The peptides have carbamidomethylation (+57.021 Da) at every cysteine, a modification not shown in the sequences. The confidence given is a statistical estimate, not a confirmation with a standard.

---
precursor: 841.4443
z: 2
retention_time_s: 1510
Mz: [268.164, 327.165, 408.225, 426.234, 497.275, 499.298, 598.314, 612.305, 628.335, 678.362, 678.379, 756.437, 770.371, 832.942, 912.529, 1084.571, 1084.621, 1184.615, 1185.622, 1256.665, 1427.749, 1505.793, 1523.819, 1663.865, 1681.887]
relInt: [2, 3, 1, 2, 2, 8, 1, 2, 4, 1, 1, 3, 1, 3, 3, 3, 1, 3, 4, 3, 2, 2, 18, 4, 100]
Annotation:
| m/z | ion |
|---|---|
| 268.164 | internal-PAV |
| 327.165 | b4 |
| 408.225 | b5-H2O |
| 426.234 | b5 |
| 497.275 | b6 |
| 499.298 | y4 |
| 598.314 | b7 |
| 628.335 | y5 |
| 678.362 | y13++ |
| 756.437 | y6 |
| 770.371 | b9 |
| 832.942 | prec-NH3++ |
| 912.529 | y8 |
| 1084.571 | y10 |
| 1185.622 | y11 |
| 1256.665 | y12 |
| 1505.793 | y15-H2O |
| 1523.819 | y15 |
| 1681.887 | prec |
First choice: SAPAVATGDGVKEPLNR - secure
Modifications: none
Calculated mass: 1680.8795 Da
Precursor mass error: -3.2 ppm
Neutral mass: 1680.874 Da
Specificity: one end was not made by the enzyme

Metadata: Sample: Caulobacter vibrioides NA1000. Recorded for this sample: strain: NA1000; material: whole cells. Protein cleavage by trypsin. Which instrument? timsTOF Pro.